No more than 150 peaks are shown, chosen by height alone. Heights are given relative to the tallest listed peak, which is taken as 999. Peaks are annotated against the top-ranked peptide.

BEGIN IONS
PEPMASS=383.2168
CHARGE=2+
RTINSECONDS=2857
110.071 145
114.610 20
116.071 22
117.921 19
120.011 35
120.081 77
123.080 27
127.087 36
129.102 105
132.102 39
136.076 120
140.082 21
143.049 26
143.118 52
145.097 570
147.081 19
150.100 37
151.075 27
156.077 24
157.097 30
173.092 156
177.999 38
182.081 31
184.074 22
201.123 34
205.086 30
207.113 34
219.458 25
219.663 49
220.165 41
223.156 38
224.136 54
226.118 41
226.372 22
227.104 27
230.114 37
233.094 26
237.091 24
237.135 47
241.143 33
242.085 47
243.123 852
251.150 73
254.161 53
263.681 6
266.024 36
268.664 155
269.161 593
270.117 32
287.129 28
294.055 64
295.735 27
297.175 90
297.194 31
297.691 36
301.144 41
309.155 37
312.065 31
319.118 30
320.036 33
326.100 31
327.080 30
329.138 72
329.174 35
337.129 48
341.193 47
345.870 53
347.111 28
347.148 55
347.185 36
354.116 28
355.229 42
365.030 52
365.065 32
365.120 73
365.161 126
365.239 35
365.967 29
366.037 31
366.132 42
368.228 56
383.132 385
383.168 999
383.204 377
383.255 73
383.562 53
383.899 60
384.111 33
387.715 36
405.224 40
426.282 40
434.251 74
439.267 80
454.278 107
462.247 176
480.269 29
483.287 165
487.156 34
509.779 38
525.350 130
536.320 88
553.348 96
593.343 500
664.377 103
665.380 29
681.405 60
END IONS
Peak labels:
132.102	y(1) +L
269.161	y(2) +H
368.228	y(3) +V
439.267	y(4) +A
536.320	y(5) +P
268.664	y(5)(2+)
593.343	y(6) +G
297.175	y(6)(2+)
664.377	y(7) +A
173.092	b(2) +TA
230.114	b(3) +G
251.150	y(2)-H2O
309.155	b(4)-H2O
145.097	a(2)
226.118	internal AGP
405.224	internal PAVH
110.071	imm(H)
665.380	y(7) isotope
Best match: TAGPAVHL
Confidence in the match: very strong, 99%
Mass error: +1.3 ppm; Share of listed intensity explained: 30%; Organism: Homo sapiens; Neutral mass: 764.419 Da; Stretches of unproven order: none

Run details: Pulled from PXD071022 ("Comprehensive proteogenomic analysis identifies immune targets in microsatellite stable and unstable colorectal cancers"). The biological source of the sample is Homo sapiens. Conditions of this sample: material: primary tumor tissue (colon); clinical group: colorectal adenocarcinoma; extract: HLA class I peptides (W6/32 immunoprecipitation). The peptides were not produced by a protease digestion step. Mass spectrometer used: Orbitrap Ascend.